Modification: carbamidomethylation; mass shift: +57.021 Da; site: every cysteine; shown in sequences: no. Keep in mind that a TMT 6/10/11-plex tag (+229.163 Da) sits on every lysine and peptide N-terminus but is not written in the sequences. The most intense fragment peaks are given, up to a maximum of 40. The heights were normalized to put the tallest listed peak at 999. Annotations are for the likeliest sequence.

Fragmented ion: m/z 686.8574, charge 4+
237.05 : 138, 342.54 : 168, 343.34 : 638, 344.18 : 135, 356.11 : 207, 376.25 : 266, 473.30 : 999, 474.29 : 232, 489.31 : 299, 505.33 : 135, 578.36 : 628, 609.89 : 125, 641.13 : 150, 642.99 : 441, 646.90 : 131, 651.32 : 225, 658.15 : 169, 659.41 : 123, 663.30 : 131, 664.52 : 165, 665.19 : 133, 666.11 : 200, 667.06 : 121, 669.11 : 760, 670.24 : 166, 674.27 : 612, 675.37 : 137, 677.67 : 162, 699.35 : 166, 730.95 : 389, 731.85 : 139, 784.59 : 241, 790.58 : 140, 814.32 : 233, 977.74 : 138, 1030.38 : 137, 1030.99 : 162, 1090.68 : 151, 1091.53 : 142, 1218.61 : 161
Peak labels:
* 376.25 = y1+
* 473.30 = y2+
* 237.05 = y2++
* 343.34 = y4++
* 578.36 = y8++
* 642.99 = y9++
* 699.35 = y10++
* 1090.68 = b7+
* 1218.61 = b8+
* 674.27 = b9++
* 730.95 = b10++
* 1030.99 = b15++
* 814.32 = y5+ or b5+
* 474.29 = y2+ iso1
Proposed peptide: VWDIAYLQEIEDPEEPDPK
ID confidence: confident
Molecular formula: C120[13C]8H192N24[15N]2O40
Precursor mass error: +0.2 ppm
Protein match: WD repeat-containing protein 3 (WDR3, Q9UNX4)
Species: Homo sapiens
Precursor neutral mass: 2743.400 Da

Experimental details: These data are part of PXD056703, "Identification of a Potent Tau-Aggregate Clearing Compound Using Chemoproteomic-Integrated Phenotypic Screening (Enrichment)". organism=Homo sapiens. Conditions of this sample: strain: SH-SY5Y; material: cell lysate; extract: streptavidin enrichment of probe-labelled proteins. Enzyme used for proteolysis: trypsin. MS2 spectra: CID, acquired on Orbitrap Fusion Lumos. Fragment tolerance: 0.5 m/z.